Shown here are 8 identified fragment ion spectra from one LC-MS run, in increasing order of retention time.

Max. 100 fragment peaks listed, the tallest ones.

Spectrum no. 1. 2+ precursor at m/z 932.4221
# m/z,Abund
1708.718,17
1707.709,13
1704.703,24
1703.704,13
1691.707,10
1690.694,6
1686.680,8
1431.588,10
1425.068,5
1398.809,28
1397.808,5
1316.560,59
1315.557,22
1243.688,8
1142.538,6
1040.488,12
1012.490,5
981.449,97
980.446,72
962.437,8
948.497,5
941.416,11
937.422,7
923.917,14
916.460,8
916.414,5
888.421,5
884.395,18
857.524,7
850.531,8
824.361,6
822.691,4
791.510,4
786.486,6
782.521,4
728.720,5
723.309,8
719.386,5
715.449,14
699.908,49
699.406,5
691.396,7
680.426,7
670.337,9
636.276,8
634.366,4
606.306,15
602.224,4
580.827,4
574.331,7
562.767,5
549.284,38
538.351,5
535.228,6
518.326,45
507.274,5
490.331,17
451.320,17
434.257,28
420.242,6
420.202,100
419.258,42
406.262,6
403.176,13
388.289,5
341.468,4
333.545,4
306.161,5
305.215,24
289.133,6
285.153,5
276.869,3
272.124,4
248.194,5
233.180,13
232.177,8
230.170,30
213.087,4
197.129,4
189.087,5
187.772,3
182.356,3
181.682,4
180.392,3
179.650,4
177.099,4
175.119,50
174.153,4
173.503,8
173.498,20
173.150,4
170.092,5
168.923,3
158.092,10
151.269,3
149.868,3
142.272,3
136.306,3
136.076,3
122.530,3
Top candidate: [+304.2071]-EDGYDGVTSTDNMR [near certain]
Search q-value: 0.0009
Neutral mass: 1862.830 Da
Fragment ions:
* 420.202 = y3
* 980.446 = y9
* 175.119 = y1
* 549.284 = b2
* 434.257 = b1
* 305.215 = tag ion
* 1315.557 = y12
* 884.395 = b5
* 606.306 = b3
* 403.176 = y3-17
* 1040.488 = b7
* 941.416 = b6
* 158.092 = y1-17
* 962.437 = y9-18
* 636.276 = y5
* 723.309 = y6
* 289.133 = y2-17
* 824.361 = y7
* 535.228 = y4
* 406.262 = a1
* 1012.490 = a7
* 306.161 = y2
* 272.124 = internal DGV
* 136.076 = imm Y

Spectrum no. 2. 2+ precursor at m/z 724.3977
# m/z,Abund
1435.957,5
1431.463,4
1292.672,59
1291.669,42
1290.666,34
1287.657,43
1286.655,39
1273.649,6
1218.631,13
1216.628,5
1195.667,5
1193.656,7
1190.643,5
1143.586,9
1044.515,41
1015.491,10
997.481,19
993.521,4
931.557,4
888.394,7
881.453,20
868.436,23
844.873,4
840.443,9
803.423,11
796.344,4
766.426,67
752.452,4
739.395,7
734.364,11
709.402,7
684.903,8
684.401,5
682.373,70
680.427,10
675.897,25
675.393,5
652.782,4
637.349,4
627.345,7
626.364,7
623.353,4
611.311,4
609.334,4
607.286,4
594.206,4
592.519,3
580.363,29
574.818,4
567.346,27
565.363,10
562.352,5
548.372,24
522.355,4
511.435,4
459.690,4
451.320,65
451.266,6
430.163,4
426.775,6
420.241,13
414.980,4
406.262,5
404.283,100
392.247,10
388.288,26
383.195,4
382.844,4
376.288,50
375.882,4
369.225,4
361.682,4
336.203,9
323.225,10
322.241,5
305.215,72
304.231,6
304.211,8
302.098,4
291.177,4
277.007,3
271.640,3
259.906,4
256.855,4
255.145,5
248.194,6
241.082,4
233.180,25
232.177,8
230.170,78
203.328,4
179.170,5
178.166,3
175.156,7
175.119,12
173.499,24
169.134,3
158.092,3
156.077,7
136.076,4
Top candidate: [+304.2071]-VYDGEEK[+304.2071] [near certain]
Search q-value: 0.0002
Neutral mass: 1446.781 Da
Fragment ions:
* 404.283 = b1
* 305.215 = tag ion
* 682.373 = b3
* 766.426 = y4
* 451.320 = y1
* 376.288 = a1
* 1044.515 = y6
* 580.363 = y2
* 567.346 = b2
* 868.436 = b5
* 881.453 = y5
* 997.481 = b6
* 840.443 = a5
* 739.395 = b4
* 709.402 = y3
* 562.352 = y2-18
* 136.076 = imm Y
* 302.098 = internal DGE

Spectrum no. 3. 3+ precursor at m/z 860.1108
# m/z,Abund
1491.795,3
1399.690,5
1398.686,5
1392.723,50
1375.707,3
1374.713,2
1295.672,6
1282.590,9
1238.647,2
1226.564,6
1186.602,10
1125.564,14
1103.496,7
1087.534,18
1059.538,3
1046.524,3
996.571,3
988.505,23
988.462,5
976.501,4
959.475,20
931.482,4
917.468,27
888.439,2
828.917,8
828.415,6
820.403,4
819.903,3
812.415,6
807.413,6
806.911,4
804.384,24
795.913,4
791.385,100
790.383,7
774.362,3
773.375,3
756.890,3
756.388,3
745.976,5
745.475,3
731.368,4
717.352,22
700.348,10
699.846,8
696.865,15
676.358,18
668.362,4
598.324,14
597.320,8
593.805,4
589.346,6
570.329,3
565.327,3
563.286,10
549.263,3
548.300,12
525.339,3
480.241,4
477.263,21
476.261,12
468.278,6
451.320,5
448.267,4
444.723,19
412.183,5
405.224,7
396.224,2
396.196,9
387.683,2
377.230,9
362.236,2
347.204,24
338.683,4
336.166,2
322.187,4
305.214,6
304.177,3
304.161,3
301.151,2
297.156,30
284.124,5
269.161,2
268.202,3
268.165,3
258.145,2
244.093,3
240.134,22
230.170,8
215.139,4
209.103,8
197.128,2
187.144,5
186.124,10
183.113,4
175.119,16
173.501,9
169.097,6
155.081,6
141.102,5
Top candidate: [+304.2071]-GDAQDPAQVPGLHALSPASDATR [near certain]
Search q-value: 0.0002
Neutral mass: 2577.311 Da
Fragment ions:
* 791.385 = b5
* 1392.723 = y14
* 297.156 = internal PAQ
* 917.468 = y9
* 804.384 = y8
* 347.204 = y3
* 988.505 = y10
* 717.352 = y7
* 477.263 = b2
* 959.475 = b7
* 676.358 = b4
* 1087.534 = b8
* 175.119 = y1
* 696.865 = y14(2+)
* 1125.564 = y11
* 476.261 = internal PGLHA
* 548.300 = b3
* 563.286 = y11(2+)
* 1186.602 = b9
* 209.103 = internal HA
* 405.224 = internal PGLH
* 589.346 = internal PGLHAL
* 169.097 = internal PA
* 305.214 = tag ion
* 155.081 = internal PG
* 1295.672 = y13
* 141.102 = internal PA-28
* 284.124 = internal DPA
* 412.183 = internal AQDP
* 322.187 = internal LHA
* 795.913 = b13(2+)
* 931.482 = b16(2+)
* 774.362 = b5-17
* 1375.707 = y14-17
* 549.263 = y5
* 1491.795 = y15
* 1059.538 = a8
* 244.093 = internal QD
* 773.375 = b5-18
* 268.165 = internal PGL
* 1374.713 = y14-18
* 1238.647 = y12
* 197.128 = internal VP
* 362.236 = b1
* 396.224 = internal PAQV
* 888.439 = b6

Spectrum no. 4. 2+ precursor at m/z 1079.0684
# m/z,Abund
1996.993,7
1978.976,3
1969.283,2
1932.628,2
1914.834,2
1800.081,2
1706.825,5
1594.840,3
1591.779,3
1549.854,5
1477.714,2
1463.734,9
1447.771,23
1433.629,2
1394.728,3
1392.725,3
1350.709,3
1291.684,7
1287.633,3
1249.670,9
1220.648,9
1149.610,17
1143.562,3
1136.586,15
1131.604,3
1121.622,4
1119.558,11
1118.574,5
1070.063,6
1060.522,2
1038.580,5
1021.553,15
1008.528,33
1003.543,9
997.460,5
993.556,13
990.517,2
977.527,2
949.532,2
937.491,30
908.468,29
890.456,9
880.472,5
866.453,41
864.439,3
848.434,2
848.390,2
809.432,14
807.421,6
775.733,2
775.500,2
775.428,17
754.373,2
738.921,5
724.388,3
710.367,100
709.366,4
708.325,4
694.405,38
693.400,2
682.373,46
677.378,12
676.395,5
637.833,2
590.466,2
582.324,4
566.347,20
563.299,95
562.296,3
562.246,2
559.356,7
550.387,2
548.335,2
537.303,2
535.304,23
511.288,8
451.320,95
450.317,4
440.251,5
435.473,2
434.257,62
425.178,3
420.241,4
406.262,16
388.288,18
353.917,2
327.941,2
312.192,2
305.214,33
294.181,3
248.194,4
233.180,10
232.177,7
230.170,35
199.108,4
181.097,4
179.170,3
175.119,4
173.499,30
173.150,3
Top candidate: [+304.2071]-EEFPTLQAAGDQDK[+304.2071] [near certain]
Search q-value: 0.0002
Neutral mass: 2156.122 Da
Fragment ions:
* 710.367 = b3
* 563.299 = b2
* 451.320 = y1
* 434.257 = b1
* 682.373 = a3
* 866.453 = y5
* 694.405 = y3
* 1008.528 = y7
* 305.214 = tag ion
* 937.491 = y6
* 908.468 = b5
* 1447.771 = y11
* 535.304 = a2
* 566.347 = y2
* 1149.610 = b7
* 406.262 = a1
* 1021.553 = b6
* 1136.586 = y8
* 809.432 = y4
* 993.556 = a6
* 677.378 = y3-17
* 1119.558 = y8-17
* 1463.734 = b11
* 890.456 = b5-18
* 1220.648 = b8
* 1003.543 = b6-18
* 1249.670 = y9
* 511.288 = internal PTLQA
* 1291.684 = b9
* 1070.063 = precursor-18(2+)
* 807.421 = b4
* 676.395 = y3-18
* 880.472 = a5
* 440.251 = internal PTLQ
* 1706.825 = b13
* 1118.574 = y8-18
* 1121.622 = a7
* 199.108 = internal PT
* 582.324 = internal PTLQAA
* 181.097 = internal PT-18
* 1594.840 = y12
* 1350.709 = y10
* 1131.604 = b7-18
* 1591.779 = b12
* 294.181 = internal PTL-18
* 724.388 = y11(2+)
* 312.192 = internal PTL
* 548.335 = y2-18
* 990.517 = y7-18

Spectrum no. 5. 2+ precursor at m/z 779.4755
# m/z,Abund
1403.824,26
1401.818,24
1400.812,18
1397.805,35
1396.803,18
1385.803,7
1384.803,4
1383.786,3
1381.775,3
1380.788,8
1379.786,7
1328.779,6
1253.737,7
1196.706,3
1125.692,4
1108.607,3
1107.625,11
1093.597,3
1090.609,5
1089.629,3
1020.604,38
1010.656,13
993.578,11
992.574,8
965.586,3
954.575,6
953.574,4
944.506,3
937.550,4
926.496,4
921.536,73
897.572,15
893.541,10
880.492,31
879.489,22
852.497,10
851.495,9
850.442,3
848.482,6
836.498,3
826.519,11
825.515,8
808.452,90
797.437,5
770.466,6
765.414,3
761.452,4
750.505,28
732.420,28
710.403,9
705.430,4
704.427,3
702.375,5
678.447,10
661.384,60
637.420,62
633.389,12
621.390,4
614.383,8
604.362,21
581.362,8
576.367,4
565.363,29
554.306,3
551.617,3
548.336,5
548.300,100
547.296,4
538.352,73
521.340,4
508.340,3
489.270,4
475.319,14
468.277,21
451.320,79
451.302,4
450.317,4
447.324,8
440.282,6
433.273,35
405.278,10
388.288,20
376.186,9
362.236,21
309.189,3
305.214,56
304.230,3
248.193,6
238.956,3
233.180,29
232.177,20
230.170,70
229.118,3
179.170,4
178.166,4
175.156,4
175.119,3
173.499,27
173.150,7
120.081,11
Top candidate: [+304.2071]-QDLFIVSK[+304.2071] [near certain]
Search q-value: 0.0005
Neutral mass: 1556.936 Da
Fragment ions:
* 548.300 = b2
* 808.452 = b4
* 451.320 = y1
* 921.536 = b5
* 538.352 = y2
* 637.420 = y3
* 661.384 = b3
* 305.214 = tag ion
* 1020.604 = b6
* 433.273 = b1
* 750.505 = y4
* 897.572 = y5
* 1010.656 = y6
* 633.389 = a3
* 120.081 = imm F
* 405.278 = a1
* 893.541 = a5
* 376.186 = internal DLF
* 770.466 = precursor-18(2+)
* 440.282 = y5-18(2+)
* 1090.609 = b7-17
* 1125.692 = y7
* 489.270 = internal DLFI
* 229.118 = internal DL
* 1089.629 = b7-18

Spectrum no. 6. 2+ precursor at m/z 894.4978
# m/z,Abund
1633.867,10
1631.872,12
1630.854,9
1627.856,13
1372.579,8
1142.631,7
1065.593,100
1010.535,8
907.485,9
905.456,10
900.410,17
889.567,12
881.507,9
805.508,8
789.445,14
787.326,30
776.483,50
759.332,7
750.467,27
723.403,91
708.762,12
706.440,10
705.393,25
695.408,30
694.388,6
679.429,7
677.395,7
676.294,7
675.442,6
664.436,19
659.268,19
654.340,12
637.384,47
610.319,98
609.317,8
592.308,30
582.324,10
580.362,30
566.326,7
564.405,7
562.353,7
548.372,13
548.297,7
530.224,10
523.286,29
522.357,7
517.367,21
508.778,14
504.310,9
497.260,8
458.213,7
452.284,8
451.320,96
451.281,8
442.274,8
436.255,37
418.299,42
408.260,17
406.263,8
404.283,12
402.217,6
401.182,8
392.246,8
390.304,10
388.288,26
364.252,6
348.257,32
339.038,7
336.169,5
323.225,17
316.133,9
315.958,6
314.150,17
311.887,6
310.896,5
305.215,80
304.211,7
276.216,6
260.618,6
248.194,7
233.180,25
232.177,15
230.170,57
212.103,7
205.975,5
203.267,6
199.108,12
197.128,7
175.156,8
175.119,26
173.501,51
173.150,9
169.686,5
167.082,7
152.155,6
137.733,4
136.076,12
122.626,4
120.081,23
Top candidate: [+304.2071]-MSSIPSMIGEK[+304.2071] [near certain]
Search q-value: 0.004
Neutral mass: 1786.981 Da
Fragment ions:
* 1065.593 = y7
* 610.319 = b3
* 451.320 = y1
* 723.403 = b4
* 305.215 = tag ion
* 637.384 = y3
* 436.255 = b1
* 695.408 = a4
* 580.362 = y2
* 592.308 = b3-18
* 523.286 = b2
* 750.467 = y4
* 705.393 = b4-18
* 408.260 = a1
* 582.324 = a3
* 907.485 = b6
* 881.507 = y5
* 316.133 = internal PSM
* 562.353 = y2-18

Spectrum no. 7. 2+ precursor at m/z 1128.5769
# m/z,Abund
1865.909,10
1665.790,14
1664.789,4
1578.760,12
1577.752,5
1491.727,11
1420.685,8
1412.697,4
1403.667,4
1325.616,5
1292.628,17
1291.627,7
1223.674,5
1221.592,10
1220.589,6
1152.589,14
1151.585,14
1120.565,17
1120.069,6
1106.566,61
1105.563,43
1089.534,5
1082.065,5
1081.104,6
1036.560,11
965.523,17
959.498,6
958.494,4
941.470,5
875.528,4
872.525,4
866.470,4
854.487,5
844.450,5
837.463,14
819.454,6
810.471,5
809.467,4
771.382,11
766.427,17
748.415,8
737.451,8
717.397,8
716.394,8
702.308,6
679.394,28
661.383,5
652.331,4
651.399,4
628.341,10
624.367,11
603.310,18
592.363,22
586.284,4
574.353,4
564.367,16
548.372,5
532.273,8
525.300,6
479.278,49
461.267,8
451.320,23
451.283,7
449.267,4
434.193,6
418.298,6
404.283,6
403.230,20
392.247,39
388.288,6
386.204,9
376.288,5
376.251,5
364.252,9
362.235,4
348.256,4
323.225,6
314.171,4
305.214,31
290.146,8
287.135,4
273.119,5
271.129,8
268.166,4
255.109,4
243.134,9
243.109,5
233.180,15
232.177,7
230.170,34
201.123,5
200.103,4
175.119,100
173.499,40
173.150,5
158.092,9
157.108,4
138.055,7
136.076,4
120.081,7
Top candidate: [+304.2071]-SSLSSAQADFNQLAELDR [near certain]
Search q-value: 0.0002
Neutral mass: 2255.139 Da
Fragment ions:
* 175.119 = y1
* 479.278 = b2
* 1105.563 = y9
* 392.247 = b1
* 305.214 = tag ion
* 679.394 = b4
* 592.363 = b3
* 403.230 = y3
* 603.310 = y5
* 766.427 = b5
* 965.523 = b7
* 564.367 = a3
* 1152.589 = b9 13C
* 837.463 = b6
* 1151.585 = b9
* 1036.560 = b8
* 386.204 = y3-17
* 158.092 = y1-17
* 364.252 = a1
* 243.134 = internal EL
* 716.394 = y6
* 290.146 = y2
* 532.273 = y4
* 748.415 = b5-18
* 461.267 = b2-18
* 1291.627 = y11
* 120.081 = imm F
* 451.283 = a2
* 1220.589 = y10
* 819.454 = b6-18
* 1120.069 = precursor-17(2+)
* 273.119 = y2-17
* 844.450 = y7
* 243.109 = internal NQ
* 201.123 = internal SL
* 1577.752 = y14
* 941.470 = y8-17
* 661.383 = b4-18
* 586.284 = y5-17
* 574.353 = b3-18
* 958.494 = y8
* 314.171 = internal LAE
* 200.103 = internal AQ
* 651.399 = a4
* 1664.789 = y15
* 157.108 = y1-18
* 1412.697 = b11
* 287.135 = internal SAQ
* 809.467 = a6

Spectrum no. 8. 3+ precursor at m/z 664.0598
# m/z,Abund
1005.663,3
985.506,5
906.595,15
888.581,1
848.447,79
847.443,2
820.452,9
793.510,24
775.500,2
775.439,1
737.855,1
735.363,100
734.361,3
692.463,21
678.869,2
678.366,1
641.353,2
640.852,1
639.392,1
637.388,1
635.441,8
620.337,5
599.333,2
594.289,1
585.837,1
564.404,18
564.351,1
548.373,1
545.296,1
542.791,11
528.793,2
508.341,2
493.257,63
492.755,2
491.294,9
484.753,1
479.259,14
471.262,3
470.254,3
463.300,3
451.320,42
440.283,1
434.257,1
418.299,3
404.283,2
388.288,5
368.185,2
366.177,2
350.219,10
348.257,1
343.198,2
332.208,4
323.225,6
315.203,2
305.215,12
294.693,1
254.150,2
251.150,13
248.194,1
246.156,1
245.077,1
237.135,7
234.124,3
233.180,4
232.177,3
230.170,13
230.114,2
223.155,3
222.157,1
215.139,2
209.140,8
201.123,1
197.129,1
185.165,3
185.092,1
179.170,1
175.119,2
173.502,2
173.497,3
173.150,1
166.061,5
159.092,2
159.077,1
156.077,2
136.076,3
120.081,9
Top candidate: [+304.2071]-WEDIHVITGALK[+304.2071] [near certain]
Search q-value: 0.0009
Neutral mass: 1989.158 Da
Fragment ions:
* 735.363 = b3
* 848.447 = b4
* 493.257 = b5(2+)
* 451.320 = y1
* 793.510 = y5
* 692.463 = y4
* 564.404 = y2
* 906.595 = y6
* 251.150 = internal IH
* 305.215 = tag ion
* 542.791 = b6(2+)
* 350.219 = internal IHV
* 491.294 = b1
* 820.452 = a4
* 209.140 = internal HV-28
* 635.441 = y3
* 237.135 = internal HV
* 620.337 = b2
* 985.506 = b5
* 223.155 = internal IH-28
* 1005.663 = y7
* 463.300 = a1
* 230.114 = internal TGA
* 215.139 = internal IT
* 343.198 = internal ITGA
* 159.092 = imm W
* 775.500 = y5-18
* 641.353 = b8-18(2+) 13C
* 366.177 = internal DIH
* 599.333 = b7(2+)
* 197.129 = internal IT-18
* 245.077 = internal ED
* 159.077 = internal TG
* 640.852 = b8-18(2+)
* 888.581 = y6-18
* 678.366 = b9(2+)

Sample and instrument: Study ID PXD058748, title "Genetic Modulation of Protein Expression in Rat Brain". The sample derives from Rattus norvegicus. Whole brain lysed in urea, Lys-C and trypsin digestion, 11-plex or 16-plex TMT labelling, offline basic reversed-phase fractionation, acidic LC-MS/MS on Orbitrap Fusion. Conditions of this sample: material: whole brain. Cleavage enzyme: trypsin. The measurements used Orbitrap Fusion as the mass spectrometer and HCD for fragmentation.